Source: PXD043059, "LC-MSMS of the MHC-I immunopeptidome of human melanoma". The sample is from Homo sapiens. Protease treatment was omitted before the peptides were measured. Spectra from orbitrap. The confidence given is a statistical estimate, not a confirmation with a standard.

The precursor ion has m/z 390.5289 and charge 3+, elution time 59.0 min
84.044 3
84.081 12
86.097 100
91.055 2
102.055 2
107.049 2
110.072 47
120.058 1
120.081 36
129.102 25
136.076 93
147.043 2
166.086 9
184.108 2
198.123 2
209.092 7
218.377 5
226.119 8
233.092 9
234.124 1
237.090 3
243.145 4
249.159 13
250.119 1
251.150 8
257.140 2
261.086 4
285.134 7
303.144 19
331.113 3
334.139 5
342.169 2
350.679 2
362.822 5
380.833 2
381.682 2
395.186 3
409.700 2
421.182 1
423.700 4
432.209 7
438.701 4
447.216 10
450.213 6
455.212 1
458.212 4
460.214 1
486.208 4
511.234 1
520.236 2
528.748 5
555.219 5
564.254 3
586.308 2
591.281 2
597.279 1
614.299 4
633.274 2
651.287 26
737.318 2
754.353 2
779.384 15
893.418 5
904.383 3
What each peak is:
| m/z | ion |
|---|---|
| 166.086 | y1 +F |
| 303.144 | y2 +H |
| 450.213 | y3 +F |
| 564.254 | y4 +N |
| 651.287 | y5 +S |
| 779.384 | y6 +K |
| 893.418 | y7 +N |
| 447.216 | y7++ |
| 528.748 | y8++ +Y |
| 285.134 | y2-H2O |
| 633.274 | y5-H2O |
| 381.682 | y6-NH3++ |
| 438.701 | y7-NH3++ |
| 520.236 | y8-NH3++ |
| 249.159 | a2 |
| 243.145 | NK internal |
| 486.208 | SNFH internal |
| 84.081 | K-NH3 immonium |
| 86.097 | L/I immonium |
| 110.072 | H immonium |
| 120.081 | F immonium |
| 136.076 | Y immonium |
Proposed peptide: LYNKSNFHF, near certain, 99%
PTMs: none; Elemental formula: C56H76N14O14; Theoretical neutral mass: 1168.5665 Da; Matched intensity: 73%; Protein: Intermembrane lipid transfer protein VPS13B (VPS13B, Q7Z7G8); Residues: 3458-3466; Organism: Homo sapiens; Measured neutral mass: 1168.565 Da; Order not shown by the fragments: none